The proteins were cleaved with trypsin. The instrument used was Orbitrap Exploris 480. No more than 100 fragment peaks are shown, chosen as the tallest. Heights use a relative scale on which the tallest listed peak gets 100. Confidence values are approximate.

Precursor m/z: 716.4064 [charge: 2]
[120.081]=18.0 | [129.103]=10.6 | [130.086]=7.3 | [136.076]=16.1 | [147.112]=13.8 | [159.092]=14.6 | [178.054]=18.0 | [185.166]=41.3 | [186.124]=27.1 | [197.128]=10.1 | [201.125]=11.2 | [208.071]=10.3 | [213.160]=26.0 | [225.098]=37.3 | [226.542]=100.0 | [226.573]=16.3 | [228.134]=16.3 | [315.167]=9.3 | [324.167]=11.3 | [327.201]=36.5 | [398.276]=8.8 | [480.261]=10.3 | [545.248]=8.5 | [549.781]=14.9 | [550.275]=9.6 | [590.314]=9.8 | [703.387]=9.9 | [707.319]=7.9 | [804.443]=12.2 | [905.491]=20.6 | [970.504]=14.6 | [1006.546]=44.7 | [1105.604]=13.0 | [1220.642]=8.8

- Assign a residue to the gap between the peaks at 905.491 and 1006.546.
  Here the gap is 101.055, a match for threonine (T) with its residue mass of 101.048.

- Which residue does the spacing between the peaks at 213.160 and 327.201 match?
  The two peaks differ by 114.041; this matches asparagine (N), residue mass 114.043.

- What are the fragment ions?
  147.112 → y1 +K
590.314 → y5
703.387 → y6 +I
804.443 → y7 +T
905.491 → y8 +T
1006.546 → y9 +T
1105.604 → y10 +V
213.160 → b2 +VL
327.201 → b3 +N
129.103 → y1-H2O
130.086 → y1-NH3
185.166 → a2
315.167 → internal NVT

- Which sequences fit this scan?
  1. VLNVTTTINETVK (99%)

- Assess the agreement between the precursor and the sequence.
  The theoretical value, m/z 716.4063, yields a relative error of +0.1 ppm.

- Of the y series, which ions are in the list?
  y1, y5, y6, y7, y8, y9 and y10.